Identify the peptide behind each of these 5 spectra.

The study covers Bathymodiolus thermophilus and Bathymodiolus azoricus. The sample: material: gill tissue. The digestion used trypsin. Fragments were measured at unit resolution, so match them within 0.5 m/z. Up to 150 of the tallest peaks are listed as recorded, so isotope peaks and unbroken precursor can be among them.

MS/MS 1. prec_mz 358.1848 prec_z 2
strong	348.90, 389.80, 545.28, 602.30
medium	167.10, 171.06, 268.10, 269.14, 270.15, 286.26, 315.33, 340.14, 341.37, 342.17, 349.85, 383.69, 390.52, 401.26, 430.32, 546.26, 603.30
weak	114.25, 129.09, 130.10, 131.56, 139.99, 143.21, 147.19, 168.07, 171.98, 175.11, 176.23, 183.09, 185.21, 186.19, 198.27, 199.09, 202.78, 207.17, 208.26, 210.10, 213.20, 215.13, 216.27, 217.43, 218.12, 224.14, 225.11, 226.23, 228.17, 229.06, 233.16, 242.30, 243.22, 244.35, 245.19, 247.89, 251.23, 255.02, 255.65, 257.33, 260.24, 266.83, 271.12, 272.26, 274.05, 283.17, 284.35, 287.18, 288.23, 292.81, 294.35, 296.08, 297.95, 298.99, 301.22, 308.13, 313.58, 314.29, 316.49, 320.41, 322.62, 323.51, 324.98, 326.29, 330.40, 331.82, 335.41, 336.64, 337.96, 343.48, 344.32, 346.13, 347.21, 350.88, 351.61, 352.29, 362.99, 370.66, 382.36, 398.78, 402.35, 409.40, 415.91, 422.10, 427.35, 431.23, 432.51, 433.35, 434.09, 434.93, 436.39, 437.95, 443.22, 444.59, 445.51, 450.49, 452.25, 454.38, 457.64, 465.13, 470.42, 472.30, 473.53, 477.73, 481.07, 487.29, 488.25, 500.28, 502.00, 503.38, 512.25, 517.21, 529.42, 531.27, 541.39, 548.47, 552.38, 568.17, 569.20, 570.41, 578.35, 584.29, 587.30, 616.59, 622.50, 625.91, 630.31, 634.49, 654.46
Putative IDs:
1. IGDDAPK | 99%
Elemental formula: C30H50N8O12 | Monoisotopic mass: 714.3548 Da | Order not shown by the fragments: P6-K7
Peak labels: 143.21 a2, 171.06 b2, 244.35 y2, 268.10 b3-H2O, 286.26 b3, 315.33 y3, 348.90 prec-H2O(2+), 401.26 b4, 402.35 b4 iso1, 430.32 y4, 431.23 y4 iso1, 472.30 b5, 545.28 y5, 546.26 y5 iso1, 602.30 y6, 603.30 y6 iso1

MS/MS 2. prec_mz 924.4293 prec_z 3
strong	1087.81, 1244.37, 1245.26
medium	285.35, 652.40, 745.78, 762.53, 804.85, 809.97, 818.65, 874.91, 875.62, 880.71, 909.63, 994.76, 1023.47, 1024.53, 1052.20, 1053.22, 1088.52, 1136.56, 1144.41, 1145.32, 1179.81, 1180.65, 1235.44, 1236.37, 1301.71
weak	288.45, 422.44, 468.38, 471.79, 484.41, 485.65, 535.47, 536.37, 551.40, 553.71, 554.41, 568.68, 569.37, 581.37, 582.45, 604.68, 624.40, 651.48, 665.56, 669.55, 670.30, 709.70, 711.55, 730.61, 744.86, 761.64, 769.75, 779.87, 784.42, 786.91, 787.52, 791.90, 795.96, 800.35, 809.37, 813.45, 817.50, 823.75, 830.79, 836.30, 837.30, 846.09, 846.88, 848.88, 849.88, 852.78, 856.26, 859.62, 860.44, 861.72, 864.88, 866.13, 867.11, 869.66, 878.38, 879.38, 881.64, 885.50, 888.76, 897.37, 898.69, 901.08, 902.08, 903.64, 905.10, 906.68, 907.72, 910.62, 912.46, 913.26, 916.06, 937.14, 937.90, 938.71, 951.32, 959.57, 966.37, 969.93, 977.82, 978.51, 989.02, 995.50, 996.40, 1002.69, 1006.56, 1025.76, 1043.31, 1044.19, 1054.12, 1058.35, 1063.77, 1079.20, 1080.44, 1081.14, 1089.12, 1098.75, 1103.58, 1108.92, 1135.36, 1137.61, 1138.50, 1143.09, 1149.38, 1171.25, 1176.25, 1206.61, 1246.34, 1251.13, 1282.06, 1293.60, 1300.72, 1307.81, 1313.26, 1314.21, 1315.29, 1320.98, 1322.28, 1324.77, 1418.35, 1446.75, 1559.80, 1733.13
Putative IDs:
1. NGIEALADLDSNHDGIINNEDEQFK | 99%
Elemental formula: C116H179N33O46 | Monoisotopic mass: 2770.2682 Da | Order not shown by the fragments: N1-G2, D10-N12, D14-I16, E20-D21, Q23-F24
Peak labels: 285.35 b3, 422.44 y3, 551.40 y4, 652.40 b7-NH3, 669.55 b7, 711.55 y12(2+), 779.87 y13(2+), 784.42 b8, 818.65 b16(2+), 874.91 b17(2+), 897.37 b9, 937.90 y16(2+), 989.02 b19(2+), 994.76 y17(2+), 1023.47 y8, 1024.53 y8 iso1, 1052.20 y18(2+), 1087.81 y19(2+), 1136.56 y9, 1137.61 y9 iso1, 1144.41 y20(2+), 1179.81 y21(2+), 1235.44 y22-H2O(2+) or y22-NH3(2+), 1244.37 y22(2+), 1300.72 y23(2+), 1313.26 b24(2+)

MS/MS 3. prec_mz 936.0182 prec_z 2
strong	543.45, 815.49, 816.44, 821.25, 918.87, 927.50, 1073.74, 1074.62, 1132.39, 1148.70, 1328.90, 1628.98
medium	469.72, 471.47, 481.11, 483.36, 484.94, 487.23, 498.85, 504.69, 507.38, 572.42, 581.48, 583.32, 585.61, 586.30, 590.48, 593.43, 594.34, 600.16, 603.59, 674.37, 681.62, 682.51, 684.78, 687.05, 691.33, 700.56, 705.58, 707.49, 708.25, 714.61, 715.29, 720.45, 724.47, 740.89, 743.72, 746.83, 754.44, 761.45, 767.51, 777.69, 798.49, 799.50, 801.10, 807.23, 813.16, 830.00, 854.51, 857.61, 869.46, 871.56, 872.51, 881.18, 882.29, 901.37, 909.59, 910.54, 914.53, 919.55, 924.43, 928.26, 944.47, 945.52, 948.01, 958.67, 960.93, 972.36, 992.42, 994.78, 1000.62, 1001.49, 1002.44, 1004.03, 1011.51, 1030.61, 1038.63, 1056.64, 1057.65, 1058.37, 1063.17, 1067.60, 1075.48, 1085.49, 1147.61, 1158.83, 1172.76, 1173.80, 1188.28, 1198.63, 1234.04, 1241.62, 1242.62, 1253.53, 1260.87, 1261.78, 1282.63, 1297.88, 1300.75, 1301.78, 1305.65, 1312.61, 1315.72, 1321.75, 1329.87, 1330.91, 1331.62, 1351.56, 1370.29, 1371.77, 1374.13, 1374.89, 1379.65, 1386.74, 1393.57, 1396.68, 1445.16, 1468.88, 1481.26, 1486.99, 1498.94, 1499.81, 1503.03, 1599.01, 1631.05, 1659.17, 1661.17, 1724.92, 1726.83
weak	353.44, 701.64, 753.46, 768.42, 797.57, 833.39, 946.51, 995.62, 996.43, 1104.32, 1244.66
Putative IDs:
1. QIQQILFSAEGLGLEPK | 95%
Elemental formula: C85H139N21O26 | Monoisotopic mass: 1870.0200 Da | Order not shown by the fragments: Q1-I2, Q3-I5, A9-E10, G11-L12, G13-L14, E15-K17
Peak labels: 353.44 b3-NH3, 543.45 y5, 593.43 b5-H2O, 594.34 b5-NH3, 707.49 b6-NH3, 724.47 b6, 815.49 y15(2+), 854.51 b7-NH3, 871.56 b7, 927.50 prec-H2O(2+), 958.67 b8, 1000.62 y10, 1001.49 y10 iso1, 1158.83 b10, 1198.63 b11-NH3, 1260.87 y12, 1328.90 b12, 1329.87 b12 iso1, 1498.94 b14, 1499.81 b14 iso1

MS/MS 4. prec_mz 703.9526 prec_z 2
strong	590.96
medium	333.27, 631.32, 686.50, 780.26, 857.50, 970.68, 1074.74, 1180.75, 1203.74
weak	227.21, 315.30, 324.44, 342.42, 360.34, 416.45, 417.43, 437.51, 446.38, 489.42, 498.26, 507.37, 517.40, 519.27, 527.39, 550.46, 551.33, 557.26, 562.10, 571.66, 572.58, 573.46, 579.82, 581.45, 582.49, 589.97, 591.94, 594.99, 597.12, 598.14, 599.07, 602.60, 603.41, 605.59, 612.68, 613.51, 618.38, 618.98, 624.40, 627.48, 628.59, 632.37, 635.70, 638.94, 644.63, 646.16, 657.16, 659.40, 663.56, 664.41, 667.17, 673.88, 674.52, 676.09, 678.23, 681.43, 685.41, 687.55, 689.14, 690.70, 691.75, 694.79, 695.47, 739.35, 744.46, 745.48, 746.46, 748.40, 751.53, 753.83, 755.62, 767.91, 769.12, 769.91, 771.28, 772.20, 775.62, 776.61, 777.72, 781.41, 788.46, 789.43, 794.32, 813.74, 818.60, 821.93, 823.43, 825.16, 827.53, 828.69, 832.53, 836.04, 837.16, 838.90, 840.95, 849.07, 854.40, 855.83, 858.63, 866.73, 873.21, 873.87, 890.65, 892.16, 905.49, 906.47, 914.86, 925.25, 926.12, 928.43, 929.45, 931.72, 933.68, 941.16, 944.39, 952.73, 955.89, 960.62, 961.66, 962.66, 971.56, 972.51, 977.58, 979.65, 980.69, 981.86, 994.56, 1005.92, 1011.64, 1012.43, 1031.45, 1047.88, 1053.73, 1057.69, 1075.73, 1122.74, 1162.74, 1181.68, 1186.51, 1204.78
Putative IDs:
1. LIPLIILNALEGK | 99%
Elemental formula: C67H119N15O17 | Monoisotopic mass: 1405.8908 Da | Order not shown by the fragments: P3-L4, N8-A9, G12-K13
Peak labels: 315.30 y3-H2O, 333.27 y3, 550.46 b5, 551.33 b5 iso1, 590.96 y11(2+), 631.32 y6, 632.37 y6 iso1, 744.46 y7, 745.48 y7 iso1, 776.61 b7, 777.72 b7 iso1, 857.50 y8, 858.63 y8 iso1, 961.66 b9, 962.66 b9 iso1, 970.68 y9, 971.56 y9 iso1, 1074.74 b10, 1075.73 b10 iso1, 1180.75 y11, 1181.68 y11 iso1, 1203.74 b11, 1204.78 b11 iso1

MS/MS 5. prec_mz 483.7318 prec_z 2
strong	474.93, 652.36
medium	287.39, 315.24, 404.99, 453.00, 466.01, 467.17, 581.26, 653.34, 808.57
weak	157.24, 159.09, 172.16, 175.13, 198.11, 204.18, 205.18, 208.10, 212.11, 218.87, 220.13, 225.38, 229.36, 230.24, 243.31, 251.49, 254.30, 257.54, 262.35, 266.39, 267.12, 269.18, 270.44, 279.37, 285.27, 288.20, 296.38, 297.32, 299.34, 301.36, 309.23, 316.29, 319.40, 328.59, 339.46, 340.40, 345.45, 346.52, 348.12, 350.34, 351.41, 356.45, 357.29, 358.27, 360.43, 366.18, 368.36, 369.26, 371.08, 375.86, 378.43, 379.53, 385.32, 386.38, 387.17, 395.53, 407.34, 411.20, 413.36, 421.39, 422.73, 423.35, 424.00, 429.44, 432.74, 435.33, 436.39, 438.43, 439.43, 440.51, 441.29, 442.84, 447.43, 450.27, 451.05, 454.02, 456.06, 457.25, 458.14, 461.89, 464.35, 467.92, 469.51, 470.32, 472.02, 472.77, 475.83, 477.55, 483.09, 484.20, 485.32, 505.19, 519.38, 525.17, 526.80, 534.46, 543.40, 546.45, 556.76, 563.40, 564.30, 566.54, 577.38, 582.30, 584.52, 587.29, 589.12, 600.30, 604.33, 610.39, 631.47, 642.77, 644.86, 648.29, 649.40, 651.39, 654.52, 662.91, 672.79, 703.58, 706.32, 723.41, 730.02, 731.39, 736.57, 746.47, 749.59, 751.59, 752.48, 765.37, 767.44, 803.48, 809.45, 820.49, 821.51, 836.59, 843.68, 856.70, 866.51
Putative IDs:
1. GTGVADM[Oxidation]TAK | 99%
Elemental formula: C38H67N11O16S | Monoisotopic mass: 965.4488 Da | Order not shown by the fragments: G1-T2, G3-V4, T8-K10
Peak labels: 198.11 b3-H2O, 287.39 a4, 315.24 b4, 368.36 b5-H2O, 386.38 b5, 404.99 y8(2+), 466.01 y4, 474.93 prec-H2O(2+), 581.26 y5, 582.30 y5 iso1, 648.29 b7, 649.40 b7 iso1, 652.36 y6, 653.34 y6 iso1, 808.57 y8, 809.45 y8 iso1